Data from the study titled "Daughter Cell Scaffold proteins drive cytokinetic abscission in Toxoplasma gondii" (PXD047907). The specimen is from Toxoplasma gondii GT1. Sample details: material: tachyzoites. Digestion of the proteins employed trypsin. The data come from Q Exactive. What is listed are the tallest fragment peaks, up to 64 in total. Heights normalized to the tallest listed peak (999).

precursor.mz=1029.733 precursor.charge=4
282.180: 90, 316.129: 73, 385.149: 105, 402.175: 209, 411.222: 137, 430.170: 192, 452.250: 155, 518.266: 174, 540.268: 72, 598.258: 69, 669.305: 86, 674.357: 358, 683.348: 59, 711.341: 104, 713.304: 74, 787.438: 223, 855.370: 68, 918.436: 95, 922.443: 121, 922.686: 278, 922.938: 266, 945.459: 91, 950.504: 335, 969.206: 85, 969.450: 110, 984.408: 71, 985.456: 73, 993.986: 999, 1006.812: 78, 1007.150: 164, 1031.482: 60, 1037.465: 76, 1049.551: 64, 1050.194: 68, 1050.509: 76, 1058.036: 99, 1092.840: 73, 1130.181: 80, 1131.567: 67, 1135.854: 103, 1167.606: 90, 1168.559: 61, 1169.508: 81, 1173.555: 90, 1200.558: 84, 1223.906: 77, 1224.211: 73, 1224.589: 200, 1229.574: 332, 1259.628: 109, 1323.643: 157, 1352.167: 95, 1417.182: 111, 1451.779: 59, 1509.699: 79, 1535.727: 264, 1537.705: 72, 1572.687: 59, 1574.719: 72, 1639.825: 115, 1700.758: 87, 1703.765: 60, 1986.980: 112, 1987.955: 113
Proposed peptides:
1) GGEWPALEEEGEEGQANAFKPPEKPDC(cam)NVYLGVGTAGGR (90%)
Modifications: carbamidomethylation on C27; Elemental formula: C178H267N49O62S; Bonds covered: 17 of 38; Precursor neutral mass: 4114.903 Da
Explained peaks: y19(2+) at 993.986, y8 at 674.357, y10 at 950.504, y35(3+) at 1229.574, y15 at 1535.727, y9 at 787.438, a4 at 402.175, b4 at 430.170, y6 at 518.266, y29(3+) 13C at 1007.150, y13 at 1323.643, internal-KPPE at 452.250, internal-PALE at 411.222, y19 at 1986.980, y24(2+) at 1259.628, b7 at 711.341, y32(3+) at 1135.854, y20(2+) at 1058.036, y26(2+) at 1352.167, y18(2+) at 945.459, y33(3+) at 1173.555, internal-PAL at 282.180, internal-PALEEE at 669.305, y29(2+) at 1509.699, y29(3+) at 1006.812, y31(3+) at 1092.840, internal-EW at 316.129, internal-PALEE at 540.268, b6 at 598.258, y21(2+) at 1131.567, a7 at 683.348